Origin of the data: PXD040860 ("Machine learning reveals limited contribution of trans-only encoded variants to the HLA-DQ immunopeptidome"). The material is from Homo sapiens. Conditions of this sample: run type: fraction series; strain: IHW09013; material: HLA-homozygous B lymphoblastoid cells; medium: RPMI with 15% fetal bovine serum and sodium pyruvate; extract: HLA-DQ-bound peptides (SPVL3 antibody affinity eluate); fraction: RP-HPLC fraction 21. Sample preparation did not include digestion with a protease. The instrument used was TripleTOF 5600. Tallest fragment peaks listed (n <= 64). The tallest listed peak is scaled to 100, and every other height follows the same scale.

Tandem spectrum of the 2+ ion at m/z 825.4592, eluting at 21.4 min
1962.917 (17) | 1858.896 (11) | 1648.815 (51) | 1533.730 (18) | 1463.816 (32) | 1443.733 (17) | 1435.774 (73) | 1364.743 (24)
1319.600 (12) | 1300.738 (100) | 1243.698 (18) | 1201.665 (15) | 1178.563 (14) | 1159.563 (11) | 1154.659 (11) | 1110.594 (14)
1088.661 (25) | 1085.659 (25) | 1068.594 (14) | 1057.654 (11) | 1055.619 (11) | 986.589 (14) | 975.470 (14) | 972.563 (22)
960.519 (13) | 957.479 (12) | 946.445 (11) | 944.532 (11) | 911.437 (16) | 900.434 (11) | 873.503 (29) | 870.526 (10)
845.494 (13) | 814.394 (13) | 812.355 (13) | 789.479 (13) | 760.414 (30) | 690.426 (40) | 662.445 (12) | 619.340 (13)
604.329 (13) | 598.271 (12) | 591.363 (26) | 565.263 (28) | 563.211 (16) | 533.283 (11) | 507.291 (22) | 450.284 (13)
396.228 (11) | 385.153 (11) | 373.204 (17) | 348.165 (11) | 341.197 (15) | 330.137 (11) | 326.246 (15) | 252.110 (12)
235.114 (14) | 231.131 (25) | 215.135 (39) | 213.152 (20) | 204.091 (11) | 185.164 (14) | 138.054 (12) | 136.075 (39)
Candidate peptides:
1. VIILNHPGQISAGYAP - very likely
Mods: none
Chemical formula: C76H120N20O21
Calculated monoisotopic mass: 1648.8937 Da
Matched intensity: 33%
Residues whose order the peaks leave open: V1-I2, L4-H6, P7-Q9, S11-A12, A15-P16
Explained peaks: {"y6": 565.263, "b2 +VI": 213.152, "b3 +I": 326.246, "b6 +LNH": 690.426, "b9 +PGQ": 972.563, "b10 +I": 1085.659, "b12 +SA": 1243.698, "b13 +G": 1300.738, "b14 +Y": 1463.816, "b10-NH3": 1068.594, "b11-H2O": 1154.659, "a2": 185.164, "a6": 662.445, "a10": 1057.654, "internal-PGQI": 396.228, "immonium Y": 136.075}